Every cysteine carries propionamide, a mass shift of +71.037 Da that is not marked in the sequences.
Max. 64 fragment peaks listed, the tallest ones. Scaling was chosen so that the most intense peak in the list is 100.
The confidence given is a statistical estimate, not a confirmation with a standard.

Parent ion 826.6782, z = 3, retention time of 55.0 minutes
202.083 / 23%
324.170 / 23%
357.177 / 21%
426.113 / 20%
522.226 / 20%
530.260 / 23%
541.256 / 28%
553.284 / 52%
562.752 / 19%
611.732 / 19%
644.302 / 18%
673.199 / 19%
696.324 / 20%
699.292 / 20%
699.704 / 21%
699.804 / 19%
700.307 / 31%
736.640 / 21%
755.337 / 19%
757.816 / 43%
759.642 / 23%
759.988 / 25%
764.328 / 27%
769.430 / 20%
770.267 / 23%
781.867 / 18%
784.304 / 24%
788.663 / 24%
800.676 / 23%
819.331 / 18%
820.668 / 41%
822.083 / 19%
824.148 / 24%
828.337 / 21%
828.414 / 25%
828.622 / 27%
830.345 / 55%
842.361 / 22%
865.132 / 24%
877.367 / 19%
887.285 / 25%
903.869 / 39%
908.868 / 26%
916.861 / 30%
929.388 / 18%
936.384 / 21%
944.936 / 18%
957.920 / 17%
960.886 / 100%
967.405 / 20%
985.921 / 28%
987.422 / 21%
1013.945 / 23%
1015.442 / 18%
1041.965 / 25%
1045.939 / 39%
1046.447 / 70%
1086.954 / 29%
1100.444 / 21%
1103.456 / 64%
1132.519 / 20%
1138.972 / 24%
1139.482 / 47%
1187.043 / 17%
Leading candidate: NSADGLNM[+15.9949]FDGTDSCYFHSGPR (confidence 90%)
Theoretical neutral mass: 2477.0012 Da
Error: +4.7 ppm
Bonds covered: 10 of 21
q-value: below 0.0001
Species: Homo sapiens
Stretches of unproven order: G5-L6, F9-D10, G11-D13, S14-F17, H18-R22
Identified fragments:
202.083 / 23% <b2+>
324.170 / 23% <?>
357.177 / 21% <internal-ADGL>
426.113 / 20% <?>
522.226 / 20% <?>
530.260 / 23% <?>
541.256 / 28% <?>
553.284 / 52% <y5+>
562.752 / 19% <y9++>
611.732 / 19% <?>
644.302 / 18% <?>
673.199 / 19% <?>
696.324 / 20% <?>
699.292 / 20% <y12++>
699.704 / 21% <?>
699.804 / 19% <?>
700.307 / 31% <?>
736.640 / 21% <?>
755.337 / 19% <b8-CH4SO+>
757.816 / 43% <?>
759.642 / 23% <?>
759.988 / 25% <?>
764.328 / 27% <?>
769.430 / 20% <?>
770.267 / 23% <?>
781.867 / 18% <?>
784.304 / 24% <?>
788.663 / 24% <y21+++>
800.676 / 23% <?>
819.331 / 18% <b8+>
820.668 / 41% <precursor-H2O+++>
822.083 / 19% <?>
824.148 / 24% <?>
828.337 / 21% <?>
828.414 / 25% <?>
828.622 / 27% <?>
830.345 / 55% <y14++>
842.361 / 22% <?>
865.132 / 24% <?>
877.367 / 19% <?>
887.285 / 25% <?>
903.869 / 39% <y15++>
908.868 / 26% <?>
916.861 / 30% <?>
929.388 / 18% <?>
936.384 / 21% <?>
944.936 / 18% <?>
957.920 / 17% <?>
960.886 / 100% <y16++>
967.405 / 20% <?>
985.921 / 28% <?>
987.422 / 21% <?>
1013.945 / 23% <y18-CH4SO++>
1015.442 / 18% <?>
1041.965 / 25% <?>
1045.939 / 39% <y18++>
1046.447 / 70% <y18++ 13C>
1086.954 / 29% <?>
1100.444 / 21% <?>
1103.456 / 64% <y19++>
1132.519 / 20% <?>
1138.972 / 24% <y20++>
1139.482 / 47% <y20++ 13C>
1187.043 / 17% <?>

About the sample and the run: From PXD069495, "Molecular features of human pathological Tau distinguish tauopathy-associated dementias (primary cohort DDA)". The sample is from Homo sapiens. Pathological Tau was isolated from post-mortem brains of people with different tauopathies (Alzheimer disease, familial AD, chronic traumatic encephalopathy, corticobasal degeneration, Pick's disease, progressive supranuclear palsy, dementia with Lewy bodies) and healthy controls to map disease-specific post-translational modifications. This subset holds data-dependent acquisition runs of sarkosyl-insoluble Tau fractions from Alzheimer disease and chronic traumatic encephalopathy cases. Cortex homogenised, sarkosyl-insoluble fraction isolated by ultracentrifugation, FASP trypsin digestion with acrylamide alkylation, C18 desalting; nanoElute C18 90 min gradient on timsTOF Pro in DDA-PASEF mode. Sample conditions: material: cerebral cortex; clinical group: chronic traumatic encephalopathy; extract: sarkosyl-insoluble fraction. Enzyme used for proteolysis: trypsin. For these measurements the instrument was timsTOF Pro.